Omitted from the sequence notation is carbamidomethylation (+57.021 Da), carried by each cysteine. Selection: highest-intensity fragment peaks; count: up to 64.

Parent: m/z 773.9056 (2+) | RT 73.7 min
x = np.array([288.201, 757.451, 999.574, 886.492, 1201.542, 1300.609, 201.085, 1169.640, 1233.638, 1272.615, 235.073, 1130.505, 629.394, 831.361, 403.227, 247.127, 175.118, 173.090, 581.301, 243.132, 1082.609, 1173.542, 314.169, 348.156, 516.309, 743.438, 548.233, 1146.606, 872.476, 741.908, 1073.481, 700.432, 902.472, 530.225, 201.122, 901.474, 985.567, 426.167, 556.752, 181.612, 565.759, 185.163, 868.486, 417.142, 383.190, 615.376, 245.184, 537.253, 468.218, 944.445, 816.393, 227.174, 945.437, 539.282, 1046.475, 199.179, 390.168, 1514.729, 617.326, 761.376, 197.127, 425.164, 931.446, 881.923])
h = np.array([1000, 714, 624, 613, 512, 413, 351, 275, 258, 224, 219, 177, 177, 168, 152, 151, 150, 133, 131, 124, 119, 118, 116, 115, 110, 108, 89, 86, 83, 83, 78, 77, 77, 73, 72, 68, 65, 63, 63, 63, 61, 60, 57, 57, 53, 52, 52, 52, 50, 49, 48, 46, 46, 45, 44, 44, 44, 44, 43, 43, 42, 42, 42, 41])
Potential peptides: no reliable match
Measured neutral mass: 1545.797 Da

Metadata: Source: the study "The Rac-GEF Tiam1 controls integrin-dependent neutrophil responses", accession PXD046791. The biological source of the sample is Mus musculus. Conditions of this sample: material: neutrophils; treatment: fMLP; bait GST-Rac1-G15A; extract: GST-Rac1-G15A pull-down, high-pH reversed-phase fractions. Proteins were subjected to digestion with trypsin. The measurements used Orbitrap Fusion Lumos as the mass spectrometer and HCD for fragmentation.